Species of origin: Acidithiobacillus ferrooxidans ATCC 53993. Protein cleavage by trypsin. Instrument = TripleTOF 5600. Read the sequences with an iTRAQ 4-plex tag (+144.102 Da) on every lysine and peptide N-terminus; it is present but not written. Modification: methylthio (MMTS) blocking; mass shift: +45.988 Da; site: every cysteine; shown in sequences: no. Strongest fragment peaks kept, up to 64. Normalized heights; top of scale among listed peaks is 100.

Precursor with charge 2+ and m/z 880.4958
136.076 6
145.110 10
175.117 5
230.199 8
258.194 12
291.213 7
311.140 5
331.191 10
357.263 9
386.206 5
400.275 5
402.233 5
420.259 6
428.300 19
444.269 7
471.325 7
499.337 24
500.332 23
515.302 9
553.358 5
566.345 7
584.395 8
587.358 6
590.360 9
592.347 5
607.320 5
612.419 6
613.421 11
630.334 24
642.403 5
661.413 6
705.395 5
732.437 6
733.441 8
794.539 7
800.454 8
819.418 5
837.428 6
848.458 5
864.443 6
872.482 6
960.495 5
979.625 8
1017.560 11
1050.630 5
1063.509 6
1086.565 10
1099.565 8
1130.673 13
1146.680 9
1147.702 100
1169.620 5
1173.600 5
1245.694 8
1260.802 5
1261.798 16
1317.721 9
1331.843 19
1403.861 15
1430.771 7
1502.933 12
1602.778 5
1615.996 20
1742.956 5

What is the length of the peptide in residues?
Residues: 14.

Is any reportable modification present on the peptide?
No reportable modification.

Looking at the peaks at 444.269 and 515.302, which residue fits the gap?
The observed gap, 71.033, agrees with the residue mass of alanine (A), 71.037.

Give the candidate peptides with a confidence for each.
WLADLGLDAAGIEK
Confidence in the match: 0.99

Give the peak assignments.
whole tag	145.110
y(1)	291.213
b(1)	331.191
y(2)	420.259
b(2)	444.269
b(3)	515.302
y(4)	590.360
b(4)	630.334
y(5)	661.413
y(6)	732.437
b(6)	800.454
y(9)	1017.560
y(10)	1130.673
y(11)	1245.694

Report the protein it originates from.
1-deoxy-D-xylulose-5-phosphate synthase (dxs, A0A2W1KL12), residues 595 to 608.

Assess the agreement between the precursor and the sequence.
Computed m/z 880.4953, giving +0.6 ppm error.

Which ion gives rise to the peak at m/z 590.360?
m/z 590.360 corresponds to y(4), i.e. the last 4 residues (GIEK), charge 1+.

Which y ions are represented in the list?
y1, y2, y4, y5, y6, y9, y10 and y11.